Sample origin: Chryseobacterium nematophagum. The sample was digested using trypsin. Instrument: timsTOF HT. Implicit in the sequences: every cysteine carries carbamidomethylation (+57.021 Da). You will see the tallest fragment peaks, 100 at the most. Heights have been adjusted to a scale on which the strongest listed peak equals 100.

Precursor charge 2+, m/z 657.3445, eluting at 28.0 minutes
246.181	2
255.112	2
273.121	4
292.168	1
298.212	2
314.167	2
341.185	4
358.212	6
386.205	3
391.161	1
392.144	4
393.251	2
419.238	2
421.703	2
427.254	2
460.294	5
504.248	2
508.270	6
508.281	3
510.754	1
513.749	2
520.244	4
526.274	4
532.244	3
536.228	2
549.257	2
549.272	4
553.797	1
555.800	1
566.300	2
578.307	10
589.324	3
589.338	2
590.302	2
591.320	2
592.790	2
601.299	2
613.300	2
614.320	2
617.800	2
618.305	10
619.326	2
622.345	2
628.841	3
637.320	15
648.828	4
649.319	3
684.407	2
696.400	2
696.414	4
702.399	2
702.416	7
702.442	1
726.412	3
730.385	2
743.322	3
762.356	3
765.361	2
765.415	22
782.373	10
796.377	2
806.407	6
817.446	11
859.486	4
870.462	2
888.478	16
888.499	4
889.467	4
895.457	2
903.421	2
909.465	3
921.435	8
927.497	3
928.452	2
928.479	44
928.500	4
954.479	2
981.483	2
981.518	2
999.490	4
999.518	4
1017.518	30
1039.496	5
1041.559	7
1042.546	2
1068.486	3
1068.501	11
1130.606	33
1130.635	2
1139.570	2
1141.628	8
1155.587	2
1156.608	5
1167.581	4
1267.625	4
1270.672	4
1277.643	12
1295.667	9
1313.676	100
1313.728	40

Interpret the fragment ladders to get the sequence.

The precursor has m/z 657.3445 and charge 2+, which gives a neutral mass of 1312.674 Da.

The y series is read from the C-terminus and starts from water plus a proton (19.018):
y2 246.181: +227.163 = a gap that could be K + V
y3 393.251: +147.070 = F
y4 508.281: +115.030 = D
y5 637.320: +129.039 = E
y6 765.415: +128.095 = K
y7 928.479: +163.064 = Y
y8 1041.559: +113.080 = L/I
Spacing between the final y ion and MH+: 272.12 = a stretch that the mass alone does not identify

b fragments, read from the N-terminus, starting with one proton (1.007):
b? 273.121: +272.114 = a stretch that the mass alone does not identify
b? 386.205: +113.084 = L/I
b? 549.272: +163.067 = Y
b? 806.407: +257.135 = a gap that could be A + W, or E + K, or R + T
b? 921.435: +115.028 = D
b? 1068.501: +147.066 = F
b? 1167.581: +99.080 = V
MH+ - H2O - last b ion: 128.09 = K

Reading, N- to C-terminus: [272.114]LYKEDFVK (unresolved stretches are given as masses). L is written for L/I.

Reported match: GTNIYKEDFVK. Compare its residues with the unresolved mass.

GTN weighs 272.112, for the gap of 272.114.
Total: 1312.666 Da calculated, 1312.674 Da from the precursor.

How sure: 99%
Peak labels: y2 = 246.181 | b3-H2O = 255.112 | b3 = 273.121 | a4 = 358.212 | b4 = 386.205 | int. EDF = 392.144 | y3 = 393.251 | y4 = 508.281 | int. KEDF = 520.244 | b5-NH3 = 532.244 | b5 = 549.272 | y9++ = 578.307 | y5 = 637.320 | parent-NH3++ = 648.828 | y6 = 765.415 | b7 = 806.407 | b8-H2O = 903.421 | b8 = 921.435 | y7 = 928.479 | y8 = 1041.559 | b9 = 1068.501 | a10 = 1139.570 | b10 = 1167.581 | parent = 1313.676
Further peaks fit a co-eluting peptide: ALIEADIEGQKK, 2+, precursor 657.87. Ions: b3 = 298.212 | b4 = 427.254 | y6 = 702.416 | y7 = 817.446 | y8 = 888.478 | y9 = 1017.518 | y10 = 1130.606